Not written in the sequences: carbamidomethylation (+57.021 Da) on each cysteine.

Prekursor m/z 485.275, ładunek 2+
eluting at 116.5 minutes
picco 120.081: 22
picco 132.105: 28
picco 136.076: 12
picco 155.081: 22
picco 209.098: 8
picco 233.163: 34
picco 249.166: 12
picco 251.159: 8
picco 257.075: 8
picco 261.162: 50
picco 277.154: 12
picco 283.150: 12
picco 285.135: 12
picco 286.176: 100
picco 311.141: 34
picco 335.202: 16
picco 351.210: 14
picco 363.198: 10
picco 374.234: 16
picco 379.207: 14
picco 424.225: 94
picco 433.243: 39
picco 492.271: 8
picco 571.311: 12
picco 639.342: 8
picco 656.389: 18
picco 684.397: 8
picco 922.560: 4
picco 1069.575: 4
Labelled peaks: y3 = 286.176, b3 = 424.225, b2 = 261.162, y4 = 433.243, a2 = 233.163, int FY = 311.141, Imm-F = 120.081, int PG = 155.081, Imm-Y = 136.076, int YL = 277.154
Best match: LFYLFPGL (0.95)
Molecular formula: C52H72N8O10 | Bonds covered: 4 of 7 | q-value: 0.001

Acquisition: The sample was obtained from Cyprinus carpio. Sample details: material: skin mucus; treatment: non-exposed control; group: non-exposed control. Proteolysis was carried out with trypsin. Which instrument? TripleTOF 5600.